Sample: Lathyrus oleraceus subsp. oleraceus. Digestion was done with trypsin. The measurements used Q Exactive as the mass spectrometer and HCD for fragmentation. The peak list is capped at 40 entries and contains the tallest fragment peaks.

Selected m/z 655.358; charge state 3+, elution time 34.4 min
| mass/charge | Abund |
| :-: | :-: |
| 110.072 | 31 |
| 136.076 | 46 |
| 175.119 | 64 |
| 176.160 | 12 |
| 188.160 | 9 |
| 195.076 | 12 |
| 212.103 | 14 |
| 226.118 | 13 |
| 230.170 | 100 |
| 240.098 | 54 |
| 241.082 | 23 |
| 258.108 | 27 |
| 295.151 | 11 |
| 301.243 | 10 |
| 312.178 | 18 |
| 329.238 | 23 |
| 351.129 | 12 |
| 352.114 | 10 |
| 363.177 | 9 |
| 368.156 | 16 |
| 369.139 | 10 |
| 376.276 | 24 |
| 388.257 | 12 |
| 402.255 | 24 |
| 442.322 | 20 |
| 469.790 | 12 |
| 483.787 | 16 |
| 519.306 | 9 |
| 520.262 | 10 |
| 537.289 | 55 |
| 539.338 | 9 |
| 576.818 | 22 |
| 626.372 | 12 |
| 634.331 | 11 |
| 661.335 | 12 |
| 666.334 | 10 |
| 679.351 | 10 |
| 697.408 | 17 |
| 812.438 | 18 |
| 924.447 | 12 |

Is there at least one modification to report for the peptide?
Modified: yes (a TMT 6/10/11-plex tag on the N-terminus, a TMT 6/10/11-plex tag on K2, deamidation on N6 and a TMT 6/10/11-plex tag on K11).

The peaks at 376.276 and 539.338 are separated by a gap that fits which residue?
Subtraction gives 163.062, which matches the residue mass of tyrosine (Y) (163.063).

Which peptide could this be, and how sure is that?
[TMT6plex]-SK[TMT6plex]EYAN[Deamidated]DASYK[TMT6plex], very high

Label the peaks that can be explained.
y1 +K[TMT6plex] 376.276 | y2 +Y 539.338 | y3 +S 626.372 | y4 +A 697.408 | y5 +D 812.438 | b3 2+ +[TMT6plex]-SK[TMT6plex]E 402.255 | b4 2+ +Y 483.787 | b5 2+ +A 519.306 | b6 2+ +N[Deamidated] 576.818 | b7 2+ +D 634.331 | b8-NH3 2+ 661.335 | Imm-Y 136.076 | cleaved tag 230.170